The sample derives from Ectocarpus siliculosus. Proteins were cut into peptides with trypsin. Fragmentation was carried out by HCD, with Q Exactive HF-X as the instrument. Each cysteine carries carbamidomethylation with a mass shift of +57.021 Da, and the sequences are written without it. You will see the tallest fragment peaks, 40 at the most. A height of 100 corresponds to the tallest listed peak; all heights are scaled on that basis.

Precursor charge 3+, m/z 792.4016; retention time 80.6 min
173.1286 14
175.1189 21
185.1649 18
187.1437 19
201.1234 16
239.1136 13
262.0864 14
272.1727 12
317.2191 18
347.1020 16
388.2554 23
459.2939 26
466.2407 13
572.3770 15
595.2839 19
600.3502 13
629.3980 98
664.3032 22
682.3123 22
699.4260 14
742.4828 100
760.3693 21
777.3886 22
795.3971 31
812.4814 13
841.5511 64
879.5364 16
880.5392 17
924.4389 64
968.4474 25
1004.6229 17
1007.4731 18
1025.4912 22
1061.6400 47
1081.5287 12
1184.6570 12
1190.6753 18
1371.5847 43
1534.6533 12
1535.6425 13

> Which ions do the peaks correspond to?
173.1286,internal TV-28
201.1234,internal TV
239.1136,b2
262.0864,internal TC
317.2191,y3
347.1020,internal CEG
388.2554,y4
459.2939,y5
466.2407,b4
572.3770,y6
595.2839,b5
629.3980,y7
664.3032,b6-18
682.3123,b6
742.4828,y8
777.3886,b7-18
795.3971,b7
841.5511,y9
924.4389,b8
1004.6229,y10
1007.4731,b9-18
1025.4912,b9
1061.6400,y11
1190.6753,y12
1371.5847,b12
1534.6533,b13

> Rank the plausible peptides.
{"HTVQESLETCEGYVIGLAAGLK": "99%"}

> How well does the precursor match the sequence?
Error in ppm: -0.4 (calculated m/z 792.4019).

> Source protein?
Uncharacterized protein (Esi_0209_0036, D7FQW4), residues 189 to 210.

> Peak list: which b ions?
b2, b4, b5, b6, b7, b8, b9, b12 and b13.